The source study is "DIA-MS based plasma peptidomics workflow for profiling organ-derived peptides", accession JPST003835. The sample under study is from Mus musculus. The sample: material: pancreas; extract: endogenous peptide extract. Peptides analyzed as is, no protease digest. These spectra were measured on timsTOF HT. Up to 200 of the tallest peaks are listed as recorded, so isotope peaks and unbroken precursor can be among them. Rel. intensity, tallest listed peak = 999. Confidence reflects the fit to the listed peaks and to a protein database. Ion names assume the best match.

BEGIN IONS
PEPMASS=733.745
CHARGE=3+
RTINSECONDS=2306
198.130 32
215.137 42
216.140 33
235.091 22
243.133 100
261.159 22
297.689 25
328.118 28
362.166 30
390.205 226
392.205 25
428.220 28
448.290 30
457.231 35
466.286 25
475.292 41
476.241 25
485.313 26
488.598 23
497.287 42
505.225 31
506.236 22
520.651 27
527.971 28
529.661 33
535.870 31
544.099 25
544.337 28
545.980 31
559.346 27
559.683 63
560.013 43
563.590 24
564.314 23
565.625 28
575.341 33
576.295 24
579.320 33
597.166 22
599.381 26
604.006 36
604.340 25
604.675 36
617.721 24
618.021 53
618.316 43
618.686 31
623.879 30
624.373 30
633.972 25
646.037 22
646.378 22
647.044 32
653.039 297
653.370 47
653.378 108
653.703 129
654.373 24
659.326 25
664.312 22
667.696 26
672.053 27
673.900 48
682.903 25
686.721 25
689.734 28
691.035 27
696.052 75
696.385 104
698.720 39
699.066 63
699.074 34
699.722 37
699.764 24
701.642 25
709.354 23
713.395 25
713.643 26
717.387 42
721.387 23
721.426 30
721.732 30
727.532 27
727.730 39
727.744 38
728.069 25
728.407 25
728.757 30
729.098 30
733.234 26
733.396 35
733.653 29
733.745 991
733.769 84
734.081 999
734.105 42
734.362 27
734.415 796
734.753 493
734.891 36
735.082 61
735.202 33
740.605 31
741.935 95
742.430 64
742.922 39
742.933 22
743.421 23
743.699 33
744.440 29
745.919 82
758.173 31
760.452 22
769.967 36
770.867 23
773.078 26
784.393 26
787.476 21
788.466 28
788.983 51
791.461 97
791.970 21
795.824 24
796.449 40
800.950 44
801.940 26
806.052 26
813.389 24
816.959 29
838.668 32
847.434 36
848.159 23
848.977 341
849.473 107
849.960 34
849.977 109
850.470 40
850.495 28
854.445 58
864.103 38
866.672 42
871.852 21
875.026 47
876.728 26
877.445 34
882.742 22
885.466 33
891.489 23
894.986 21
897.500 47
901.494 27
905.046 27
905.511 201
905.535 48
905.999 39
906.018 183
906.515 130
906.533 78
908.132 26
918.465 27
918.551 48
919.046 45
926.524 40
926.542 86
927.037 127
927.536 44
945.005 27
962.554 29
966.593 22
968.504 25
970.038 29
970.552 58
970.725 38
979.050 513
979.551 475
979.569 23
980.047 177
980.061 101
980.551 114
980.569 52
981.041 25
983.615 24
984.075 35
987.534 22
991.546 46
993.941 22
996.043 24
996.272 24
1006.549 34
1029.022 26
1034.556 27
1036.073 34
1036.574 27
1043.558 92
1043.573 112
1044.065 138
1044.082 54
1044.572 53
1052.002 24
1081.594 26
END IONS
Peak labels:
* 235.091 = y2 +ES
* 741.935 = y12^2+
* 791.461 = y13^2+ +V
* 848.977 = y14^2+ +D
* 905.511 = y15^2+ +I
* 979.050 = y16^2+ +F
* 653.039 = y16^3+
* 1043.573 = y17^2+ +E
* 696.052 = y17^3+
* 243.133 = b2 +LE
* 390.205 = b3 +F
* 618.316 = b5 +ID
* 717.387 = b6 +V
* 854.445 = b7 +H
* 1081.594 = b9 +VK
* 918.551 = b15^2+
* 987.534 = y8-H2O
* 970.038 = y16-H2O^2+
* 970.552 = y16-NH3^2+
* 1034.556 = y17-H2O^2+
* 215.137 = a2
* 727.744 = parent-H2O^3+
* 733.745 = parent^3+
* 653.370 = y16^3+ isotope
* 653.378 = y16^3+ isotope
* 696.385 = y17^3+ isotope
* 734.081 = parent^3+ isotope
* 734.415 = parent^3+ 2nd isotope
* 734.753 = parent^3+ 3rd isotope
* 742.430 = y12^2+ isotope
* 742.933 = y12^2+ 2nd isotope
* 849.473 = y14^2+ isotope
* 849.977 = y14^2+ 2nd isotope
* 906.018 = y15^2+ isotope
* 906.515 = y15^2+ 2nd isotope
* 919.046 = b15^2+ isotope
* 979.551 = y16^2+ isotope
* 980.047 = y16^2+ 2nd isotope
* 980.551 = y16^2+ 3rd isotope
* 1044.082 = y17^2+ isotope
Hits:
* LEFIDVHVKLPRFKIEES (probable)
Modifications: none
Matched intensity: 58%
Cleavages seen: 10 of 17
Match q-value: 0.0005
Protein: Leukocyte elastase inhibitor A (Serpinb1a, Q9D154)
Position in protein: 264-281